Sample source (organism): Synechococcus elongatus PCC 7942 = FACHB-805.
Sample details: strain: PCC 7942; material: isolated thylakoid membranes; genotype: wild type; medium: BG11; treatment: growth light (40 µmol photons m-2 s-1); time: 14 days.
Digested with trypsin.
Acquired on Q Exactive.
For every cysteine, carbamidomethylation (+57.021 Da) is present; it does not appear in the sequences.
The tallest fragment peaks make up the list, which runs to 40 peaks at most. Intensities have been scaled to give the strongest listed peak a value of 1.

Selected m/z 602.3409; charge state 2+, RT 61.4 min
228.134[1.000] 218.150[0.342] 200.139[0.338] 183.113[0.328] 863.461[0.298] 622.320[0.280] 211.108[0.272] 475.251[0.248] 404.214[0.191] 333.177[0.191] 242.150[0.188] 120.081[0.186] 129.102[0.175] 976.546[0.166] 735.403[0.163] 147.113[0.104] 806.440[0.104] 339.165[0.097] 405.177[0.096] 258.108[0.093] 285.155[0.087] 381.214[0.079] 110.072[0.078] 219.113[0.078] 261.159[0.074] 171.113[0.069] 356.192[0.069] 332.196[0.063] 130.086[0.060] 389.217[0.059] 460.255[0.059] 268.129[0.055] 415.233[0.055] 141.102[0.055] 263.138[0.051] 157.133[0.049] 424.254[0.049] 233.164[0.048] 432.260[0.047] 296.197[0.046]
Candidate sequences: {"INLGALFAADAK": 0.99}
Modifications: none
Molecular formula: C55H90N14O16
Monoisotopic mass: 1202.6659 Da
Error: +1.1 ppm
Neutral mass: 1202.667 Da
What each peak is: 120.08: F immonium, 129.10: y1-H2O+, 130.09: y1-NH3+, 147.11: y1+, 171.11: int. LG, 200.14: a2+, 211.11: b2-NH3+, 218.15: y2+, 219.11: int. FA, 228.13: b2+, 233.16: int. LF-CO, 242.15: int. LGA, 258.11: int. AAD, 261.16: int. LF, 285.16: int. NLG, 332.20: int. ALF, 333.18: y3+, 356.19: int. NLGA, 381.21: b4-NH3+, 389.22: int. GALF, 404.21: y4+, 405.18: int. FAAD, 475.25: y5+, 622.32: y6+, 735.40: y7+, 806.44: y8+, 863.46: y9+, 976.55: y10+